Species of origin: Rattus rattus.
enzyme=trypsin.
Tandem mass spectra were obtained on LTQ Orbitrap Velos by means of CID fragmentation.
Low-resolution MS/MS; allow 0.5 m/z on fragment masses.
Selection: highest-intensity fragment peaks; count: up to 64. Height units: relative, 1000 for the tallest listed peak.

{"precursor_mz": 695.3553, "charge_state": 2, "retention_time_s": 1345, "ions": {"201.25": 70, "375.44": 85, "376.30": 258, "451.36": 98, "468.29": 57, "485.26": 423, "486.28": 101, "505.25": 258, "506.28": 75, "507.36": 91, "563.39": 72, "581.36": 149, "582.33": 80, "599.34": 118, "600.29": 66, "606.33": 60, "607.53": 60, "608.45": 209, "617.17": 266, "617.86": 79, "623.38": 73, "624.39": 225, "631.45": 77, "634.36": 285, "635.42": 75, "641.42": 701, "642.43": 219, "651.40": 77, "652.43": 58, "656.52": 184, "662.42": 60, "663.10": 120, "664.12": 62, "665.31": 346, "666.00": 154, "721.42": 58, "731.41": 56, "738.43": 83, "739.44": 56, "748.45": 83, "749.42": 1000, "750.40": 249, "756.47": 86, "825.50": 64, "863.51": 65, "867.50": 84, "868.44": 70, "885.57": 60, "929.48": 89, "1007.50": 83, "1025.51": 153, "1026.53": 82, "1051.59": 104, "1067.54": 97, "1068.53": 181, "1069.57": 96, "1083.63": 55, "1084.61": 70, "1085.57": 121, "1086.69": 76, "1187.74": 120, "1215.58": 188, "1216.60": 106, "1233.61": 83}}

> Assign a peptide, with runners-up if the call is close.
(itraq8)-AEEDRYFR
Reliability: 99%

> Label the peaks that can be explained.
376.30  b1
468.29  y3-NH3
485.26  y3
486.28  y3 isotope
505.25  b2
506.28  b2 isotope
606.33  a3
608.45  b7 2+
623.38  y4-H2O
624.39  y4-NH3
634.36  b3
635.42  b3 isotope
641.42  y4
642.43  y4 isotope
721.42  a4
731.41  b4-H2O
738.43  y5-H2O
749.42  b4
750.40  b4 isotope
756.47  y5
867.50  y6-H2O
885.57  y6
1051.59  b6-NH3
1068.53  b6
1069.57  b6 isotope
1215.58  b7
1216.60  b7 isotope

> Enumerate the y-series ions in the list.
y3, y4, y5 and y6.

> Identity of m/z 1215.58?
What appears at m/z 1215.58 is b7, namely the first 7 residues (AEEDRYF), charge 1+.

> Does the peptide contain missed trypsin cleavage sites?
1 (after R5).